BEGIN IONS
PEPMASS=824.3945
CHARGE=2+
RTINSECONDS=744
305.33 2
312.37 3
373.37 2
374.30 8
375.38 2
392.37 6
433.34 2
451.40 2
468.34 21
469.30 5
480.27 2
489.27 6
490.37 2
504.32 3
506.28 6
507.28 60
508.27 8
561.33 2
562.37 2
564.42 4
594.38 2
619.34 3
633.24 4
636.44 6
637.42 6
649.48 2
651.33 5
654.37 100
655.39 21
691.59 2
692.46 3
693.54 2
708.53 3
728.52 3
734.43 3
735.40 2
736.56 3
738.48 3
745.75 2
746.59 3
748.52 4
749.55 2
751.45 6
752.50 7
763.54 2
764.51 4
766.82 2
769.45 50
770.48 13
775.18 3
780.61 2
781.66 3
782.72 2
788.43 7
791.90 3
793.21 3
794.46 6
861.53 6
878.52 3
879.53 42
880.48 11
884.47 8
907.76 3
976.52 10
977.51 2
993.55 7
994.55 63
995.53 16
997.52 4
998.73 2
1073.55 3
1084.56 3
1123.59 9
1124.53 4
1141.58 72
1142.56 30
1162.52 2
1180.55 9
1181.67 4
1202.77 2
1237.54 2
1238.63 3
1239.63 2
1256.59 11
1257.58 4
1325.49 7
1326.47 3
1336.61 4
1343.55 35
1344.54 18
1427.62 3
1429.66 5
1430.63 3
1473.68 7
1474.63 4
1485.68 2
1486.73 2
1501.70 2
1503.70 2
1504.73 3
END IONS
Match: [iTRAQ8plex]-SDGSLDDGEGVHR
Probability: 99%
Calculated mass: 1646.7803 Da | Mass error: -3.5 ppm | Explained intensity: 74% | Bonds covered: 11 of 12
Assigned peaks: 312.37 is y2; 392.37 is b1; 451.40 is y4-NH3; 468.34 is y4; 469.30 is y4 M+1; 489.27 is b2-H2O; 490.37 is b2-H2O M+1; 507.28 is b2; 508.27 is b2 M+1; 564.42 is b3; 636.44 is y6-H2O; 651.33 is b4; 654.37 is y6; 655.39 is y6 M+1; 736.56 is a5; 751.45 is y7-H2O; 764.51 is b5; 769.45 is y7; 770.48 is y7 M+1; 861.53 is b6-H2O; 879.53 is b6; 880.48 is b6 M+1; 884.47 is y8; 976.52 is b7-H2O; 977.51 is b7-H2O M+1; 994.55 is b7; 995.53 is b7 M+1; 997.52 is y9; 1084.56 is y10; 1123.59 is y11-H2O; 1141.58 is y11; 1142.56 is y11 M+1; 1162.52 is b9-H2O; 1180.55 is b9; 1181.67 is b9 M+1; 1237.54 is b10; 1238.63 is y12-H2O; 1256.59 is y12; 1257.58 is y12 M+1; 1336.61 is b11; 1473.68 is b12; 1474.63 is b12 M+1

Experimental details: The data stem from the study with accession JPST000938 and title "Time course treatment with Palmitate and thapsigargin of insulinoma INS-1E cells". In terms of species, the sample is from Rattus rattus. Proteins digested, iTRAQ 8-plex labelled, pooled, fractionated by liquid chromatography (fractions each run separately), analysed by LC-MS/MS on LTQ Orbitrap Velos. Experimental condition: material: INS-1E insulinoma cells; strain: INS-1E. Enzyme: trypsin. Acquisition details: instrument LTQ Orbitrap Velos, fragmentation CID. Fragment masses are of low resolution, good to about 0.5 m/z.